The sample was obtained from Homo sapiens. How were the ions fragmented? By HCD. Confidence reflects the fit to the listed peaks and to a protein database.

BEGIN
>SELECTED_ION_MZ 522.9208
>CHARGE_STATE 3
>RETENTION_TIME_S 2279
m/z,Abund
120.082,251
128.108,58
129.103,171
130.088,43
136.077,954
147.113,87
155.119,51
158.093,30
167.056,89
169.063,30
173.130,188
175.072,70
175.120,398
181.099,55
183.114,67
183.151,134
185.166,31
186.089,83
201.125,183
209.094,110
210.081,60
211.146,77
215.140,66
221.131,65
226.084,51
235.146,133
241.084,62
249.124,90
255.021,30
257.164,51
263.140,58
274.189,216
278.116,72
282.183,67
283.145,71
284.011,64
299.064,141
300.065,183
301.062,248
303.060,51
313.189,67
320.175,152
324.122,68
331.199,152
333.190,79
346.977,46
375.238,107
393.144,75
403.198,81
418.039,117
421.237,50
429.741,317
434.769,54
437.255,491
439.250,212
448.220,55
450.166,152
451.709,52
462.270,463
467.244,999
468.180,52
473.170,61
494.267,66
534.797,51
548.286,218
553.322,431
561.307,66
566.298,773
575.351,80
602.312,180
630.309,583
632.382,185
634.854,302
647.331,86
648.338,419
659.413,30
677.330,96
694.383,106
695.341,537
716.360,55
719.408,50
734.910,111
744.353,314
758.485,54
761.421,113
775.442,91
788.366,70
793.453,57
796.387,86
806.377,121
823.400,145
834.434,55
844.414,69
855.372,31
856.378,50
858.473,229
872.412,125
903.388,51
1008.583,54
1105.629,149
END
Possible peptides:
* RYFYNQEEYVR (confidence 0.99)
Mods: none
Molecular formula: C72H99N19O21
Calculated mass: 1565.7263 Da
Matched intensity: 48%
Order not shown by the fragments: R1-Y2
Annotation:
ion	m/z
y1	175.120
y2	274.189
y3	437.255
y4	566.298
y5	695.341
y6	823.400
b2	320.175
b3	467.244
b4	630.309
b5	744.353
b6	872.412
y1-17	158.093
y2-17	257.164
y4-18	548.286
y5-18	677.330
y6-17	806.377
y6-18^2	403.198
a3	439.250
a4	602.312
a5	716.360
a6	844.414
int. YV-28	235.146
int. YV	263.140
int. YN	278.116
imm. F	120.082
imm. Y	136.077